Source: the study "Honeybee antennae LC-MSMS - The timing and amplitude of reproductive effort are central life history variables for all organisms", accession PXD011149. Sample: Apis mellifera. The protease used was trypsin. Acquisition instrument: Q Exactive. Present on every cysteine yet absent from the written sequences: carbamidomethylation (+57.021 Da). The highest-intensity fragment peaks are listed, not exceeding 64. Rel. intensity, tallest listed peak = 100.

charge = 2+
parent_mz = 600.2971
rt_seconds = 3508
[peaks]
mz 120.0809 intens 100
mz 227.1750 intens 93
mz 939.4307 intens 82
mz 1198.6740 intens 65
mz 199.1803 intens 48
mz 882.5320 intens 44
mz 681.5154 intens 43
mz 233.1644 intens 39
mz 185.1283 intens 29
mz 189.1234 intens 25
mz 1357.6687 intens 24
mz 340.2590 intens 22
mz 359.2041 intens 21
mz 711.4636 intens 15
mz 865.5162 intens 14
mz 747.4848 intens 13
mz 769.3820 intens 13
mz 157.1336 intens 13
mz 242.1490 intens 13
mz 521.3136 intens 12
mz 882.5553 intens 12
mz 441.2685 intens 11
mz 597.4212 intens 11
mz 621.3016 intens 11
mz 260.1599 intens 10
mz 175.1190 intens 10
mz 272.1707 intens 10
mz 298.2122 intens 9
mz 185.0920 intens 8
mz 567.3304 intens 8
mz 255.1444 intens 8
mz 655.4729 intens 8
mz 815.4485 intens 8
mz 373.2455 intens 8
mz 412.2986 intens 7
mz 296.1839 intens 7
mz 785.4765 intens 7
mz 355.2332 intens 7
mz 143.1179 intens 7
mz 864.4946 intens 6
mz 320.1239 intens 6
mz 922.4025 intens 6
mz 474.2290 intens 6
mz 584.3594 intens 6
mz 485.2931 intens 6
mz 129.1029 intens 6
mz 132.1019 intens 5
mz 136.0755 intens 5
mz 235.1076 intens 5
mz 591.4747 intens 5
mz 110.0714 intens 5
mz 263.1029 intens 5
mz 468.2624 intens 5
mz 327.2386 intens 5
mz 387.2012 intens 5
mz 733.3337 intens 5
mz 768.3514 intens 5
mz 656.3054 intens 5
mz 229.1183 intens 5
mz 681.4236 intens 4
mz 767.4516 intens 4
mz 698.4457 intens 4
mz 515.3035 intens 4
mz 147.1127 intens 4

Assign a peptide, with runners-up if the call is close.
{"FIGNFFDSPR": "high, 99%"}

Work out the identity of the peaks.
120.0809 (immonium F); 175.1190 (y_1); 233.1644 (a_2); 255.1444 (y_2-NH3); 272.1707 (y_2); 359.2041 (y_3); 474.2290 (y_4); 621.3016 (y_5); 922.4025 (y_8-NH3); 939.4307 (y_8)

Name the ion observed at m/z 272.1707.
m/z 272.1707, ion y_2, the last 2 residues (PR), charge 1+.

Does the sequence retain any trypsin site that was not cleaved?
It has none.